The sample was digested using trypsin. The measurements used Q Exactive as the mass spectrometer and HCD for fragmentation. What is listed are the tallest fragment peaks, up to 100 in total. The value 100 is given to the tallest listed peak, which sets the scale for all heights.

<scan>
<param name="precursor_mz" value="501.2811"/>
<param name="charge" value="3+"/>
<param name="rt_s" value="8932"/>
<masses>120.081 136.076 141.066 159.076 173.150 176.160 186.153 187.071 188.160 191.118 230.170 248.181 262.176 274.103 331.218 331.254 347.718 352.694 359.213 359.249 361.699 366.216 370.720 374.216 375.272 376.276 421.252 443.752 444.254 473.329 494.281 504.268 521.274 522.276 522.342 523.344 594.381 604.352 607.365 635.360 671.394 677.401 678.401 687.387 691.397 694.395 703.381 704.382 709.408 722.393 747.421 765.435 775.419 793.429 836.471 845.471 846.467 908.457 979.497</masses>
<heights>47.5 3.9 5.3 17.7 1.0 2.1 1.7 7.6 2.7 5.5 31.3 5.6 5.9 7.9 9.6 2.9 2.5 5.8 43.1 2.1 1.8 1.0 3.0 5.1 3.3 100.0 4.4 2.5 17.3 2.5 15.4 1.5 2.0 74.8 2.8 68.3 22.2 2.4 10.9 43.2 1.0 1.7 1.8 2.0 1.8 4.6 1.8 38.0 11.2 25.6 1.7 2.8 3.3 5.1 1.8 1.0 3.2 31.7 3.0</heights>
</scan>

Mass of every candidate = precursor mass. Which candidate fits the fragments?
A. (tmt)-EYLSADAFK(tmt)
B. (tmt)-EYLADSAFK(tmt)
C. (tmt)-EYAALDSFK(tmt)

Answer: A

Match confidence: 0.99
Peak annotations:
120.081 imm F
136.076 imm Y
141.066 int SA-H2O
159.076 int SA
187.071 int AD
230.170 intact tag
262.176 y2^2
274.103 int SAD
331.218 a1
359.213 b1
359.249 y1-NH3
376.276 y1
494.281 a2
504.268 b2-H2O
522.276 b2
523.344 y2
594.381 y3
607.365 a3
635.360 b3
691.397 y4-H2O
694.395 a4
704.382 b4-H2O
709.408 y4
722.393 b4
765.435 a5
775.419 b5-H2O
793.429 b5
908.457 b6
979.497 b7